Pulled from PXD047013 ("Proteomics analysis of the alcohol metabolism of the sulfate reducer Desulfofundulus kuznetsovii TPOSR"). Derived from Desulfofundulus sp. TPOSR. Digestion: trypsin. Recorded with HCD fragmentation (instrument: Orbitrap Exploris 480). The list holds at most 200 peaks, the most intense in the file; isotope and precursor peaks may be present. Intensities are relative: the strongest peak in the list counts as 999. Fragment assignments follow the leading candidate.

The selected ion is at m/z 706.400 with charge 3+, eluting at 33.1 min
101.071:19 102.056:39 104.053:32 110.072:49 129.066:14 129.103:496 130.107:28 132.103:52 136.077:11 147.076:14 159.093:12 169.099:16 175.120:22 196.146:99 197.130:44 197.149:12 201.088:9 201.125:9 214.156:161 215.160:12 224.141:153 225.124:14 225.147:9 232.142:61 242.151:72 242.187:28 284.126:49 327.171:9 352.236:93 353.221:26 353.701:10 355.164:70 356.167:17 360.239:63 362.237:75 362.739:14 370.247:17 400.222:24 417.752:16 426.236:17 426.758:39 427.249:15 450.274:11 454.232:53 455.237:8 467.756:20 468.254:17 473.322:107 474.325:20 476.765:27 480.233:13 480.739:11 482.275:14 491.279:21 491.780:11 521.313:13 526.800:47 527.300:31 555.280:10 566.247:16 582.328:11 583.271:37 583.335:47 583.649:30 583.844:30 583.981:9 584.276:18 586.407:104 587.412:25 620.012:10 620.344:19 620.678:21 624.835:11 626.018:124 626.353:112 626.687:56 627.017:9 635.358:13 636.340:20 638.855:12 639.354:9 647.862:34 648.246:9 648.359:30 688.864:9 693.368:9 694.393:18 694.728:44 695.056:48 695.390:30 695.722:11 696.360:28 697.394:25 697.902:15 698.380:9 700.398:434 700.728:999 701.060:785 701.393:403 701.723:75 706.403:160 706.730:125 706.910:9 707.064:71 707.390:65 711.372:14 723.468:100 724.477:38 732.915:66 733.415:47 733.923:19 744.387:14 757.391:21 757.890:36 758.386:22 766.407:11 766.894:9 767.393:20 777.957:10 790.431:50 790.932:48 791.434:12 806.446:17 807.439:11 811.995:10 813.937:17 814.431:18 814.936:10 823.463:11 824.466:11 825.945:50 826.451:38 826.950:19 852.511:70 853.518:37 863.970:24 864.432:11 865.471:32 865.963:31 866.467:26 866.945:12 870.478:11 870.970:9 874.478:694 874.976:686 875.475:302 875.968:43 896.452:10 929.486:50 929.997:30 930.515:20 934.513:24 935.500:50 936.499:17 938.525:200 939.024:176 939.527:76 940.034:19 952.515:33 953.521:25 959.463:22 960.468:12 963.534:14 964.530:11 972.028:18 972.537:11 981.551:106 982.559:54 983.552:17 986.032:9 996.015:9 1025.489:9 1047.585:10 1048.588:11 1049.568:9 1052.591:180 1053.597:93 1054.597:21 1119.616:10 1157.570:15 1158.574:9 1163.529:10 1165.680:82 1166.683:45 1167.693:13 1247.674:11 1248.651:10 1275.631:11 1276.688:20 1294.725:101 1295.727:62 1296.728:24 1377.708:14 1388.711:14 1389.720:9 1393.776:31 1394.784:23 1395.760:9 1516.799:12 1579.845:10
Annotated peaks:
175.120 y1+ +R
232.142 y2+ +G
360.239 y3+ +K
473.322 y4+ +L
586.407 y5+ +L
723.468 y6+ +H
362.237 y6++
852.511 y7+ +E
426.758 y7++
981.551 y8+ +E
491.279 y8++
1052.591 y9+ +A
526.800 y9++
1165.680 y10+ +I
583.335 y10++
1294.725 y11+ +E
647.862 y11++
1393.776 y12+ +V
697.394 y12++
732.915 y13++ +A
1579.845 y14+ +D
790.431 y14++
825.945 y15++ +A
874.478 y16++ +P
938.525 y17++ +K
626.018 y17+++
242.151 b2+ +QL
370.247 b3+ +K
823.463 b8+
952.515 b9+ +E
476.765 b9++
972.028 b18++
417.752 y7-H2O++
963.534 y8-H2O+
482.275 y8-H2O++
638.855 y11-H2O++
865.471 y16-H2O++
224.141 b2-H2O+
225.124 b2-NH3+
352.236 b3-H2O+
353.221 b3-NH3+
450.274 b4-NH3+
521.313 b5-NH3+
635.358 b6-H2O+
636.340 b6-NH3+
353.701 b7-H2O++
806.446 b8-NH3+
934.513 b9-H2O+
935.500 b9-NH3+
467.756 b9-H2O++
1047.585 b10-H2O+
1119.616 b11-NH3+
1247.674 b12-H2O+
1248.651 b12-NH3+
624.835 b12-NH3++
1377.708 b13-NH3+
688.864 b13-H2O++
757.391 b14-H2O++
757.890 b14-NH3++
813.937 b15-H2O++
870.478 b16-H2O++
101.071 a1+
214.156 a2+
700.398 precursor-H2O+++
700.728 precursor-NH3+++
706.403 precursor+++
169.099 internal PA
201.088 internal AE
242.187 internal LK
284.126 internal PAD
355.164 internal PADA
454.232 internal PADAV
583.271 internal PADAVE
102.056 immonium E
110.072 immonium H
215.160 a2+ isotope
225.147 b2-H2O+ isotope
356.167 internal PADA isotope
362.739 y6++ isotope
455.237 internal PADAV isotope
468.254 b9-H2O++ isotope
474.325 y4+ isotope
491.780 y8++ isotope
527.300 y9++ isotope
587.412 y5+ isotope
626.353 y17+++ isotope
626.687 y17+++ 2nd isotope
627.017 y17+++ 3rd isotope
639.354 y11-H2O++ isotope
648.359 y11++ isotope
697.902 y12++ isotope
701.060 precursor-NH3+++ isotope
701.393 precursor-NH3+++ 2nd isotope
701.723 precursor-NH3+++ 3rd isotope
724.477 y6+ isotope
733.415 y13++ isotope
733.923 y13++ 2nd isotope
758.386 b14-NH3++ isotope
790.932 y14++ isotope
791.434 y14++ 2nd isotope
824.466 b8+ isotope
826.451 y15++ isotope
826.950 y15++ 2nd isotope
853.518 y7+ isotope
874.976 y16++ isotope
875.475 y16++ 2nd isotope
936.499 b9-NH3+ isotope
939.024 y17++ isotope
939.527 y17++ 2nd isotope
940.034 y17++ 3rd isotope
953.521 b9+ isotope
964.530 y8-H2O+ isotope
972.537 b18++ isotope
982.559 y8+ isotope
1048.588 b10-H2O+ isotope
1053.597 y9+ isotope
1054.597 y9+ 2nd isotope
1166.683 y10+ isotope
1167.693 y10+ 2nd isotope
1295.727 y11+ isotope
1296.728 y11+ 2nd isotope
1394.784 y12+ isotope
Suggested sequence: QLKPADAVEIAEEHLLKGR (0.99)
Calculated mass: 2116.1641 Da
Bond coverage: 17 of 18
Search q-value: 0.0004
Residues the ladder does not order: Q1-L2